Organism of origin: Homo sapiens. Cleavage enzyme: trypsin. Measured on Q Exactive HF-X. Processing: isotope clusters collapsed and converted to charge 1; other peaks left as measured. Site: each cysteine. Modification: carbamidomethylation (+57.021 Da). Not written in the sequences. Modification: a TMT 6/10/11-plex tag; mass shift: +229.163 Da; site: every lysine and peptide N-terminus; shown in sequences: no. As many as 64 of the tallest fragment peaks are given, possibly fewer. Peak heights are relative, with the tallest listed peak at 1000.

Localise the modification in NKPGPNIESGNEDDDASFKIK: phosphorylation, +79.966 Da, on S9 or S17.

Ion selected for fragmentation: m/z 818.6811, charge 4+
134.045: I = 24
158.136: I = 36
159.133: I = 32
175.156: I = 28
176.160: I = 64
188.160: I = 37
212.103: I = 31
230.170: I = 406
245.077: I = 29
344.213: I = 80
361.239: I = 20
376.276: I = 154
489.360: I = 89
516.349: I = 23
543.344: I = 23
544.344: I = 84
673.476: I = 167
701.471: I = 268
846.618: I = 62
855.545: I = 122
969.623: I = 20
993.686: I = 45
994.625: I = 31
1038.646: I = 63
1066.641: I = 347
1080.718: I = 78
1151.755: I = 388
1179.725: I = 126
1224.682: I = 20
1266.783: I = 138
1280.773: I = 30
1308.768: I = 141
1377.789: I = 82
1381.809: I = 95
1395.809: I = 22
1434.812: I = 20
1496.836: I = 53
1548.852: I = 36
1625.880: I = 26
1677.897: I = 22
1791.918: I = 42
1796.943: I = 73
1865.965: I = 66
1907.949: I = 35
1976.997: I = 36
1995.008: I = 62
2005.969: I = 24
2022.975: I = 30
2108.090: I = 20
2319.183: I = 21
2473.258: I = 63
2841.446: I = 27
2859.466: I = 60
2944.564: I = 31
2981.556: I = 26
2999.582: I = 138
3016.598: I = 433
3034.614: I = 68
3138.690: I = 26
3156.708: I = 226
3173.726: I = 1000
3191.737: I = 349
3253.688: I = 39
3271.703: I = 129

Fits S9, not S17: y6 at 1151.755, y7 at 1266.783 and y8 at 1381.809. The modification is placed on S9, which gives NKPGPNIES[+79.9663]GNEDDDASFKIK.

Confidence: 99%
Fragment assignments:
int PN 212.103
intact tag 230.170
int ED 245.077
b1 344.213
y1 376.276
y2 489.360
a2 673.476
b2 701.471
y3 846.618
b4 855.545
y4 993.686
a6 1038.646
b6 1066.641
y5 1080.718
y6 1151.755
b7 1179.725
y7 1266.783
a8 1280.773
b8 1308.768
b9-H3PO4 1377.789
y8 1381.809
b10-H3PO4 1434.812
y9 1496.836
b11-H3PO4 1548.852
y10 1625.880
b12-H3PO4 1677.897
y12 1796.943
y13-H3PO4 1865.965
b14-H3PO4 1907.949
y14-H3PO4 1995.008
b15-H3PO4 2022.975
y15-H3PO4 2108.090
y17-H3PO4 2319.183
y19-H3PO4 2473.258
p 3271.703